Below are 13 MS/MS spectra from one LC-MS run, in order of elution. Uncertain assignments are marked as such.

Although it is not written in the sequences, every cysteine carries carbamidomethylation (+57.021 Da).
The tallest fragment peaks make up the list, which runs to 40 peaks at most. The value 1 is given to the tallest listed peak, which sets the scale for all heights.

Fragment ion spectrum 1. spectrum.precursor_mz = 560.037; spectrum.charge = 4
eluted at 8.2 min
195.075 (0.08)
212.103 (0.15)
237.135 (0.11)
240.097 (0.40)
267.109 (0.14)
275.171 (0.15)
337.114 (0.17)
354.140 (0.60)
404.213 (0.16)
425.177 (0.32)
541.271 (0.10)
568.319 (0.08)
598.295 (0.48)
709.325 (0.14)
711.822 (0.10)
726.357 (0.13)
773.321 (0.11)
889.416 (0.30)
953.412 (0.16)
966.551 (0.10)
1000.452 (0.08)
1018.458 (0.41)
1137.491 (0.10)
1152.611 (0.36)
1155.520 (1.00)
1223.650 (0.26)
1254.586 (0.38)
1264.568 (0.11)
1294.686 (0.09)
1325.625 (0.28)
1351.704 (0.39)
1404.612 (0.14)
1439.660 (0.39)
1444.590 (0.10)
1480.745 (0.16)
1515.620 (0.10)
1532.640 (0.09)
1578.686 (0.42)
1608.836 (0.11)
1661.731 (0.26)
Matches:
1. GGEEQKKEGAAGELERPAPAGR [0.90]
Modified residues: none; Residues the ladder does not order: G1-K6, G12-E13, L14-R16, P17-R22
Assigned peaks: y6 568.319, y9 966.551, y11 1152.611, y12 1223.650, y13 1294.686, y14 1351.704, y15 1480.745, y16 1608.836

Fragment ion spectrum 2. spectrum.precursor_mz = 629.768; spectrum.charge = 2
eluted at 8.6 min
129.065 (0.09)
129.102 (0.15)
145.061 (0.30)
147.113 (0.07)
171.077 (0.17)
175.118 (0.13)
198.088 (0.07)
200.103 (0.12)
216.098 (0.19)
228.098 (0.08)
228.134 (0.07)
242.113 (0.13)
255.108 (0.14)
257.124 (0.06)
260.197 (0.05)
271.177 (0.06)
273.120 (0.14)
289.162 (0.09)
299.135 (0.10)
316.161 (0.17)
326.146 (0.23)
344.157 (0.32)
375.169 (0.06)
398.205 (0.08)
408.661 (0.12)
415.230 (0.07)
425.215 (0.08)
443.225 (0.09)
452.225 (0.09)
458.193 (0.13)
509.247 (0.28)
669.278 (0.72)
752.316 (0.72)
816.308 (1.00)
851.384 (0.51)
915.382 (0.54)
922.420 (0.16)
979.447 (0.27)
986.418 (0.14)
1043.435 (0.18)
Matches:
1. SGAGAVM[Oxidation]CGYNR [0.99]
Modified residues: oxidation on M7; Residues the ladder does not order: S1-G2
Assigned peaks: int GA 129.065, b2 145.061, y1 175.118, b3-H2O 198.088, int AGA 200.103, b3 216.098, int GAV 228.134, b4-H2O 255.108, int GAGA 257.124, b4 273.120, y2 289.162, a5 316.161, b5-H2O 326.146, b5 344.157, int GAVM[Oxidation] 375.169, y6++ 408.661, a6 415.230, b6-H2O 425.215, b6 443.225, y3 452.225, y7++ 458.193, y4 509.247, y5 669.278, y6-CH4SO 752.316, y6 816.308, y7-CH4SO 851.384, y7 915.382, y8-CH4SO 922.420, y9-CH4SO 979.447, y8 986.418, y9 1043.435

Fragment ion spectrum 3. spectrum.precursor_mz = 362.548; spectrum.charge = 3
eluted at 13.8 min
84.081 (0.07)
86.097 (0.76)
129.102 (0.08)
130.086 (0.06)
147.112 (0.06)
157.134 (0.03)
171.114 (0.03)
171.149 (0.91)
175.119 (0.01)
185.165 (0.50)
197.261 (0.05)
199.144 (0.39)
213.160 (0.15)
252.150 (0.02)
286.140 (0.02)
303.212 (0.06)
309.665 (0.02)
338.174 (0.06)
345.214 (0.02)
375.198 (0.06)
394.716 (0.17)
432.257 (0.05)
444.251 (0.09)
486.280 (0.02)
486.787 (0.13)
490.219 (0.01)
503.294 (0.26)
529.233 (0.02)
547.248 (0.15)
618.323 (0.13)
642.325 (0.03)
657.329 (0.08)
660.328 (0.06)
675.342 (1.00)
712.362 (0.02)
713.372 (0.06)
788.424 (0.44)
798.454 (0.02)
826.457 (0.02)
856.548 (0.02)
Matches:
1. VVVLGDAERK [0.99]
Modified residues: none; Residues the ladder does not order: none
Assigned peaks: imm. K-NH3 84.081, imm. L/I 86.097, y1-H2O 129.102, y1-NH3 130.086, y1 147.112, int LG 171.114, a2 171.149, int VL-CO 185.165, b2 199.144, int VL 213.160, y4++ 252.150, int LGD 286.140, y2 303.212, y5++ 309.665, y6++ 338.174, y7++ 394.716, y3 432.257, y8++ 444.251, y4 503.294, y5 618.323, y6-H2O 657.329, y6 675.342, y7 788.424

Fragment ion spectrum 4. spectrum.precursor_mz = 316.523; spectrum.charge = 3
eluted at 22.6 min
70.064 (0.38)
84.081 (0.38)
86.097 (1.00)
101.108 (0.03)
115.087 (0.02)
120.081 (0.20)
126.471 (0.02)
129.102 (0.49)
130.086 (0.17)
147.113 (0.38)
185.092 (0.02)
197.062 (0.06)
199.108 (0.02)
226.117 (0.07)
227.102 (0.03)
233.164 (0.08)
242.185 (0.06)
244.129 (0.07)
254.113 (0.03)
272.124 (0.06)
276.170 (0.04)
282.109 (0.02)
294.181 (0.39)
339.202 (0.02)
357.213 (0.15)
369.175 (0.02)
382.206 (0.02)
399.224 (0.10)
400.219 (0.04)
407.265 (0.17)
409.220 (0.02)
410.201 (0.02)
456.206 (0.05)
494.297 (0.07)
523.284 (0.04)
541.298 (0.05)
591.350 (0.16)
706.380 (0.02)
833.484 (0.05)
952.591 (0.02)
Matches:
1. LKDPSLFK [0.99]
Modified residues: none; Residues the ladder does not order: L1-K2
Assigned peaks: imm. P 70.064, imm. K-NH3 84.081, imm. L/I 86.097, imm. K 101.108, imm. F 120.081, y1-H2O 129.102, y1-NH3 130.086, y1 147.113, int PS 185.092, b2 242.185, int KD 244.129, y2-H2O 276.170, y2 294.181, b3-H2O 339.202, b3 357.213, y3 407.265, y4 494.297, b5-H2O 523.284, b5 541.298, y5 591.350, y6 706.380

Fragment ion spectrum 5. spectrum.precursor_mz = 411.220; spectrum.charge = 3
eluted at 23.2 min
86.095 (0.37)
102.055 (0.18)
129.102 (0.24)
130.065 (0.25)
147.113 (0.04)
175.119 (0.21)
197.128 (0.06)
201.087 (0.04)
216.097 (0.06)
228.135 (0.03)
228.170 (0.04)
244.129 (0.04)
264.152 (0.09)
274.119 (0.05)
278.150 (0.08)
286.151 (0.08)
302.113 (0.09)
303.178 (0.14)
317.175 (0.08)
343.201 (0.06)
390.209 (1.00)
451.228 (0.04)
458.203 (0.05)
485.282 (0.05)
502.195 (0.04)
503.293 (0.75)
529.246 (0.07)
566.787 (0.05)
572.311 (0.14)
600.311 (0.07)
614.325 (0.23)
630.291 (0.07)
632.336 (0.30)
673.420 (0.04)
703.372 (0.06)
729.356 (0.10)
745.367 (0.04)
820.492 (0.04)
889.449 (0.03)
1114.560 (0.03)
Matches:
1. VKDWAELSQR [0.99]
Modified residues: none; Residues the ladder does not order: none
Assigned peaks: imm. L/I 86.095, imm. E 102.055, y1 175.119, int AE 201.087, int SQ 216.097, b2 228.170, int KD 244.129, int DW-CO 274.119, y2-NH3 286.151, int DW 302.113, y2 303.178, b3 343.201, y3 390.209, y4-H2O 485.282, int DWAE 502.195, y4 503.293, y9++ 566.787, b5 600.311, y5-H2O 614.325, y5 632.336, y6 703.372, b6 729.356, y7 889.449, y9-H2O 1114.560

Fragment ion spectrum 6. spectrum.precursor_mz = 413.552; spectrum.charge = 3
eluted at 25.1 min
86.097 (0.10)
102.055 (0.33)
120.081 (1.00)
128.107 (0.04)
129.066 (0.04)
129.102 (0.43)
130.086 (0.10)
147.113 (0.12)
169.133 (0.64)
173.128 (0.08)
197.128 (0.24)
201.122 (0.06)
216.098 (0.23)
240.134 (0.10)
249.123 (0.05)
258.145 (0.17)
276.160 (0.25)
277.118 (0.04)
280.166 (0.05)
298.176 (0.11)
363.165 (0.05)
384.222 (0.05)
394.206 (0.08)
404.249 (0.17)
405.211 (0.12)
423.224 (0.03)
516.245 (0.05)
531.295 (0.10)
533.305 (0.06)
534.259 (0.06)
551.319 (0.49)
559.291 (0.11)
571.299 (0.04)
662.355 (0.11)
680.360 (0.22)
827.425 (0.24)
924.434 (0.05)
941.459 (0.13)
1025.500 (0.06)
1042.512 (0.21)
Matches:
1. PVTNFEFKEK [0.99]
Modified residues: none; Residues the ladder does not order: none
Assigned peaks: imm. E 102.055, imm. F 120.081, y1-H2O 129.102, y1-NH3 130.086, y1 147.113, a2 169.133, int VT-CO 173.128, b2 197.128, int VT 201.122, int TN 216.098, int FE-CO 249.123, y2-H2O 258.145, y2 276.160, int FE 277.118, b3-H2O 280.166, b3 298.176, int TNF 363.165, b4-H2O 394.206, y3 404.249, y6-H2O++ 405.211, a5 531.295, y4-H2O 533.305, y4 551.319, b5 559.291, y9++ 571.299, y5-H2O 662.355, y5 680.360, y6 827.425, y7-NH3 924.434, y7 941.459, y8-NH3 1025.500, y8 1042.512

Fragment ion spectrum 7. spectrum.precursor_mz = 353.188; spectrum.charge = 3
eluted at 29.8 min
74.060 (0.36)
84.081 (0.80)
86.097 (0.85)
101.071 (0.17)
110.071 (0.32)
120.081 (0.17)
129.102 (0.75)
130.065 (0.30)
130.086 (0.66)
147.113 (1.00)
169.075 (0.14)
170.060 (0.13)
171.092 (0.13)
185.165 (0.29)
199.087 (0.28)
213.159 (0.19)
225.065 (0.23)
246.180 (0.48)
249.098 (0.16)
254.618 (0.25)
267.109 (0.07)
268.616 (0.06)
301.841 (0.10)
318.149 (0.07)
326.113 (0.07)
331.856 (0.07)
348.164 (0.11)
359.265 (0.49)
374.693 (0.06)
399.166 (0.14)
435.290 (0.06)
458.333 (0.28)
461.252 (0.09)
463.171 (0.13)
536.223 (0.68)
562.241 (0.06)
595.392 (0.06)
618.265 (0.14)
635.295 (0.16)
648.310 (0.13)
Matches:
1. M[Oxidation]WEHVLVK [0.99]
Modified residues: oxidation on M1; Residues the ladder does not order: M1-E3
Assigned peaks: y1++ 74.060, imm. K-NH3 84.081, imm. L/I 86.097, imm. H 110.071, y1-H2O 129.102, y1-NH3 130.086, y1 147.113, int VL-CO 185.165, int VL 213.159, y2 246.180, int EH-H2O 249.098, int EH 267.109, prec-CH4SO+++ 331.856, y3 359.265, b3-CH4SO 399.166, y4 458.333, b4-CH4SO 536.223, y5 595.392, b5-CH4SO 635.295

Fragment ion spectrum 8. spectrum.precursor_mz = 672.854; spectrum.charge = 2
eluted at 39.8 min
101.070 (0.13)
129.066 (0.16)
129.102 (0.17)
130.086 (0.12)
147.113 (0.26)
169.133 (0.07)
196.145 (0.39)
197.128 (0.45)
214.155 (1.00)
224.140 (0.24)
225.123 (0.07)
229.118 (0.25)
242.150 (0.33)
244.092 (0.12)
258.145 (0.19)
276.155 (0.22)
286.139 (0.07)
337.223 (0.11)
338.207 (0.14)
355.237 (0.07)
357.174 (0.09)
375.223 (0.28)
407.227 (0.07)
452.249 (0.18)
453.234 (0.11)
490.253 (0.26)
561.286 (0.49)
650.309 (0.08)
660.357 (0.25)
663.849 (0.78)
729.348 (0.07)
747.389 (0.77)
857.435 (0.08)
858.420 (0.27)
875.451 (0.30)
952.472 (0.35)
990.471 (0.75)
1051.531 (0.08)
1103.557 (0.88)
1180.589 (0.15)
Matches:
1. QILDQSVADVEK [0.99]
Modified residues: none; Residues the ladder does not order: Q1-I2
Assigned peaks: a1 101.070, y1-H2O 129.102, y1-NH3 130.086, y1 147.113, a2 214.155, b2-H2O 224.140, b2-NH3 225.123, int LD 229.118, b2 242.150, int DQ 244.092, y2-H2O 258.145, y2 276.155, int VAD 286.139, b3-H2O 337.223, b3-NH3 338.207, b3 355.237, int LDQ 357.174, y3 375.223, b4-H2O 452.249, b4-NH3 453.234, y4 490.253, y5 561.286, y6 660.357, prec-H2O++ 663.849, y7 747.389, y8-H2O 857.435, y8-NH3 858.420, y8 875.451, b9-H2O 952.472, y9 990.471, b10-H2O 1051.531, y10 1103.557, b11-H2O 1180.589

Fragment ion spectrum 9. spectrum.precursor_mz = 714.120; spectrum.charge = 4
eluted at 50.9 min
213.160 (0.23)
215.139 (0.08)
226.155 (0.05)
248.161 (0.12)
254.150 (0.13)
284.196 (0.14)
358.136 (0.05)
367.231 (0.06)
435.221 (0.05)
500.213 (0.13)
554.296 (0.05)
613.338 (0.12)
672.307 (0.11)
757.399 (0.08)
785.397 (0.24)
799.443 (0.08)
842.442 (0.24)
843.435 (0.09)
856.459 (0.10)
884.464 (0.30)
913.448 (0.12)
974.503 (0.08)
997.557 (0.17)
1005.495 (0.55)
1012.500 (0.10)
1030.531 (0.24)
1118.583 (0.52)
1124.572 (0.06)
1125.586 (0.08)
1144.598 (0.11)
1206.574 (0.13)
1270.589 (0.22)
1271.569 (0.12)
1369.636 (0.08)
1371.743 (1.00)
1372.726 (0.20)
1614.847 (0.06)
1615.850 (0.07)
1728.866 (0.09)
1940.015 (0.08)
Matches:
1. IVGDRPM[Oxidation]VIQGNADPGVLYGSHEAITK [0.90]
Modified residues: oxidation on M7; Residues the ladder does not order: I1-V2, G3-M7, G11-D14, P15-V17, G20-I25, T26-K27
Assigned peaks: b2 213.160, int IT 215.139, y2 248.161, int PGV 254.150, int GNAD 358.136, int PGVL 367.231, b10-H2O++ 554.296, a7 757.399, b7 785.397, y8 842.442, b8 884.464, b9 997.557, y9 1005.495, y10 1118.583, y13 1371.743, y17 1728.866
Further peaks fit a co-eluting peptide: LAVIGSSSVVNPAGR/2 at m/z 713.91, with b3 284.196, y6 613.338, y8 799.443, y11 1030.531

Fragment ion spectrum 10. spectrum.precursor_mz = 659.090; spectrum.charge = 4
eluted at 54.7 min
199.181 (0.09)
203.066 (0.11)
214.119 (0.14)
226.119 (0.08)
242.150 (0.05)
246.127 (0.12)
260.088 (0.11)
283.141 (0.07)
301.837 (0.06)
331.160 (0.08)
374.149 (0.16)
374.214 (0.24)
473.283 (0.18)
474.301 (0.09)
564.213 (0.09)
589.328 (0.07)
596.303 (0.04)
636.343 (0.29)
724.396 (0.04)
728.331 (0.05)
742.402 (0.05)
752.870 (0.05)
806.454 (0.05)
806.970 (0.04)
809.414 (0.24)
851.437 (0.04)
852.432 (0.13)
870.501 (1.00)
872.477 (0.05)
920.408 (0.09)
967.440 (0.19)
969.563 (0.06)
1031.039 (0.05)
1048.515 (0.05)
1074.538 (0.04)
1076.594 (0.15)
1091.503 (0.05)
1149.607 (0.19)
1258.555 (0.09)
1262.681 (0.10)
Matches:
1. IKGHQSAEIGQLLGYADSEYVAQR [0.90]
Modified residues: none; Residues the ladder does not order: I1-E8, I9-Q11, G14-A16, S18-E19, A22-R24
Assigned peaks: y3 374.214, y4 473.283, y5 636.343, b8 851.437, y7 852.432, y8 967.440, b11 1149.607, y11 1258.555, b12 1262.681
Further peaks fit a co-eluting peptide: VNCISPGYMDTALNKVPALDAQKK/4 at m/z 659.09, with b2 214.119, b3 374.149, y4 474.301, y5 589.328, y8 870.501

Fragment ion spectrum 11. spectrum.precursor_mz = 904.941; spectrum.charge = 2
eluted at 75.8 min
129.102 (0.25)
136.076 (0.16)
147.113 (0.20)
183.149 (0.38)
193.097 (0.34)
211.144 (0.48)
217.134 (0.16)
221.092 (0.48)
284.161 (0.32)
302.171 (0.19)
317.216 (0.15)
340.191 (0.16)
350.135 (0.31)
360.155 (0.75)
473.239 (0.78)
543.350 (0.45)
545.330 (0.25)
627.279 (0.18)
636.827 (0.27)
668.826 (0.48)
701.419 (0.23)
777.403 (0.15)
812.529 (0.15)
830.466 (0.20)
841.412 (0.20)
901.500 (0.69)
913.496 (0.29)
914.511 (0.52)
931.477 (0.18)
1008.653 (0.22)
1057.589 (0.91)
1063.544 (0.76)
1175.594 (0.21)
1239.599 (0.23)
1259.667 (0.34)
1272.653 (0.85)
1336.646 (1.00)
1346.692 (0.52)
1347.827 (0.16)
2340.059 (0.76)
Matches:
1. LPFDPPDSVTIGEFM[Oxidation]K [0.90]
Modified residues: oxidation on M15; Residues the ladder does not order: L1-P2, F3-D4, P6-V9, T10-I11, G12-M15
Assigned peaks: y1-H2O 129.102, y1 147.113, a2 183.149, b2 211.144, int PFD 360.155, b4 473.239, y5 627.279, y12-CH4SO++ 636.827, y12++ 668.826, y7 841.412, y11-CH4SO 1175.594, y11 1239.599, y12-CH4SO 1272.653, y12 1336.646

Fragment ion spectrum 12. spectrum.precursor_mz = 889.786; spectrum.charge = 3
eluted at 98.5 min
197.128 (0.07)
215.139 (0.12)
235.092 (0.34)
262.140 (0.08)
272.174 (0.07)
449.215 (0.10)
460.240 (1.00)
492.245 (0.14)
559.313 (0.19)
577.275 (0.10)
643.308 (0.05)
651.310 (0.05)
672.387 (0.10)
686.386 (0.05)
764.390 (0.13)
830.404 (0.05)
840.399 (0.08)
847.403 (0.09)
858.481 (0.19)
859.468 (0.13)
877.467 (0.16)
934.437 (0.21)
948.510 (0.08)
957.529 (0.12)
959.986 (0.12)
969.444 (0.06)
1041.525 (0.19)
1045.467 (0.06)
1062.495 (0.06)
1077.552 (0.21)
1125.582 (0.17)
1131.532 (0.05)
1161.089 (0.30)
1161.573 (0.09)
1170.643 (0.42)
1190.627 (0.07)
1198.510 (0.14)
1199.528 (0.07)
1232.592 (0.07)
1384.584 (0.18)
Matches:
1. LTEPEGNVEGDGWIGGVVWLVPTDK [0.99]
Modified residues: none; Residues the ladder does not order: L1-T2, E3-V8, G10-G12, G15-V17, P22-T23, D24-K25
Assigned peaks: b2-H2O 197.128, b2 215.139, y2 262.140, y4 460.240, y5 559.313, y6 672.387, b8 840.399, y7 858.481, y8 957.529, b9 969.444, y11 1170.643, b12 1198.510, b13 1384.584

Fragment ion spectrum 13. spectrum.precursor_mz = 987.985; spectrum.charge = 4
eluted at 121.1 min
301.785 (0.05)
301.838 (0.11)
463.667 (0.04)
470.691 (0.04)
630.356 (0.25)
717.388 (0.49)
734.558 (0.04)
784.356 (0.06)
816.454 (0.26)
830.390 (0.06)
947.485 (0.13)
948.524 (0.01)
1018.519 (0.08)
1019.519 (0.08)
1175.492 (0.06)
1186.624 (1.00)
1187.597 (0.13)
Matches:
1. SEAFNSIVDAAFDEGILTVVAAGNENQPAAMVSPASSIR [0.60]
2. none of these [0.40]
Assigned peaks: y6 630.356, y7 717.388, y8 816.454, b8-H2O 830.390, y9 947.485, y10 1018.519, y10 M+1 1019.519, y12 1186.624

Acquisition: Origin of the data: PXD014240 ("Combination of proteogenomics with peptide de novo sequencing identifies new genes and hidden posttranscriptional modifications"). Taxonomy: Sordaria macrospora. The digest was prepared with trypsin.